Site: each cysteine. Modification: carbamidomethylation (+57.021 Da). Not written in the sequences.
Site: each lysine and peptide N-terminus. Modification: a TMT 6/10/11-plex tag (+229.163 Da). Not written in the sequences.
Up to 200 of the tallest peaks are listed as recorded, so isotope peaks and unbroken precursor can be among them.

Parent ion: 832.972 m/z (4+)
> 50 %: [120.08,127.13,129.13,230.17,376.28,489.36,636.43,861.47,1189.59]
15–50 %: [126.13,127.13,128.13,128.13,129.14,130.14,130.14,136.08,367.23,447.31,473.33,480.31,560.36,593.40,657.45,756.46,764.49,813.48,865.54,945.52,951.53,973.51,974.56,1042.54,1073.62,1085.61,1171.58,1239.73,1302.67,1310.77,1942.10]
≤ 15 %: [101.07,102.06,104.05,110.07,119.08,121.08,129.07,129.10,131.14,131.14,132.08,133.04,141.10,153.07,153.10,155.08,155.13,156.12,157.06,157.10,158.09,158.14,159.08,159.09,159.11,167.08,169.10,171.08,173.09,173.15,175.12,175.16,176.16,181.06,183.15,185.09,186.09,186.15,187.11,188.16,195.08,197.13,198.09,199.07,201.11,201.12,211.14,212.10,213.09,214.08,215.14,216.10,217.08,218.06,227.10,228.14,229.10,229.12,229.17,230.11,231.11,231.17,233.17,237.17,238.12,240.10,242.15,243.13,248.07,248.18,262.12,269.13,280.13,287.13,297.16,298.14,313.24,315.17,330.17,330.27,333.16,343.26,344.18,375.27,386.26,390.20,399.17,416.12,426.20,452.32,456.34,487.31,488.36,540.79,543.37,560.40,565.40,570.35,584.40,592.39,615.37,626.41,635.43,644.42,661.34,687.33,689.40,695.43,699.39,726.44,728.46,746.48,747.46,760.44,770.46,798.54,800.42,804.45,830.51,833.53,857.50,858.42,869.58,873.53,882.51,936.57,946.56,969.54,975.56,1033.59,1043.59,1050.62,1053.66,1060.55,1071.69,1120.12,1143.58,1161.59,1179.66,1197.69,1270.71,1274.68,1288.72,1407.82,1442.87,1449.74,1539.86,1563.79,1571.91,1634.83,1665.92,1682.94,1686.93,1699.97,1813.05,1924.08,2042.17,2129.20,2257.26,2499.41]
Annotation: 376.28 (y1), 230.17 (cleaved tag), 129.13 (tag reporter), 861.47 (b6), 127.13 (tag reporter), 128.13 (tag reporter), 130.14 (tag reporter), 129.14 (tag reporter), 127.13 (tag reporter), 130.14 (tag reporter), 126.13 (tag reporter), 974.56 (b7), 128.13 (tag reporter), 473.33 (y2), 1073.62 (b8), 1085.61 (y8), 560.36 (y3), 1942.10 (y13), 133.04 (immonium C(cam)), 1442.87 (y9), 101.07 (immonium Q), 946.56 (a7), 1813.05 (y12), 1571.91 (y10), 297.16 (internal VQS-H2O), 456.34 (b2), 343.26 (b1), 1699.97 (y11), 873.53 (y6), 102.06 (immonium E), 231.17 (cleaved tag iso1), 804.45 (b5), 689.40 (y4), 543.37 (b3), 760.44 (y5), 1682.94 (y11-NH3), 1288.72 (b10), 644.42 (b4), 1270.71 (b10-H2O), 615.37 (internal QEK), 975.56 (b7 iso1), 131.14 (tag reporter), 131.14 (tag reporter), 315.17 (internal VQS), 626.41 (b4-H2O), 237.17 (y2 2+), 1924.08 (y13-H2O), 570.35 (internal KPD), 699.39 (internal EKPD), 1120.12 (y16-NH3 2+)
Proposed sequence: LLSTCGLVQSVELQEKPDLAESPK, very high, 99%
Mods: only the fixed ones | Monoisotopic mass: 3327.8568 Da | Intensity explained: 44% | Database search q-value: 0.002 | Source protein: Ribosomal RNA-processing protein 7 homolog A (RRP7A, Q9Y3A4) | Protein positions: 78-101 | Observed mass: 3327.859 Da

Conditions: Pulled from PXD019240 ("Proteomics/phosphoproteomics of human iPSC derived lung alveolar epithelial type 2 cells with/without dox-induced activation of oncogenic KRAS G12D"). The sample comes from Homo sapiens. Experimental condition: strain: iPSC line with NKX2-1 GFP and SFTPC tdTomato reporters; material: iPSC-derived alveolar epithelial type 2 cells; genotype: doxycycline-inducible KRAS G12D in AAVS1; extract: whole proteome; tmt mix: doxycycline vs vehicle. The digest was prepared with trypsin. The measurements were made on Q Exactive HF-X. The peak lists were processed by MaxQuant, which moves fragments of known charge to their 1+ m/z.